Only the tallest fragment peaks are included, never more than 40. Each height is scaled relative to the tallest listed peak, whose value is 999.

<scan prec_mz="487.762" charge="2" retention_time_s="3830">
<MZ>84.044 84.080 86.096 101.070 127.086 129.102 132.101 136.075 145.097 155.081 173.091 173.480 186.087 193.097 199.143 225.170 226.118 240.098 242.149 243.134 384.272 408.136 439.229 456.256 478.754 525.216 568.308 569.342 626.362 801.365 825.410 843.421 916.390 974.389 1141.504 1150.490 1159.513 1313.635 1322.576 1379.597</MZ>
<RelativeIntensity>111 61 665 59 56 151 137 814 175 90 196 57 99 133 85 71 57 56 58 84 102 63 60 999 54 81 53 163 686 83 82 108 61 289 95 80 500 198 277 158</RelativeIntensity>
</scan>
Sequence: NALSSLEQL
How sure: about even
Could also be: GQTSVIEQI - less likely
Assignments (first sequence):
ion	m/z
Imm-E-H2O	84.044
Imm-L/I	86.096
Imm-Q	101.070
y1	132.101
b2	186.087
y2-H2O	242.149
y2-NH3	243.134
precursor-H2O^2+	478.754
b6-H2O	568.308
b8-H2O	825.410
b8	843.421

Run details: The specimen is from Homo sapiens. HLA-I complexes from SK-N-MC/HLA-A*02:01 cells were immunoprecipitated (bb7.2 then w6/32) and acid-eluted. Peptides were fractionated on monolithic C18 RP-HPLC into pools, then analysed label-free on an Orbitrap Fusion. Sample conditions: run type: fraction series; strain: SK-N-MC expressing HLA-A*02:01; material: cells; health: Ewing sarcoma; treatment: untreated; extract: HLA class I peptides (bb7.2 immunoprecipitation); fraction: 8. These peptides were analyzed without prior protease digestion. Acquisition was done on Orbitrap Fusion.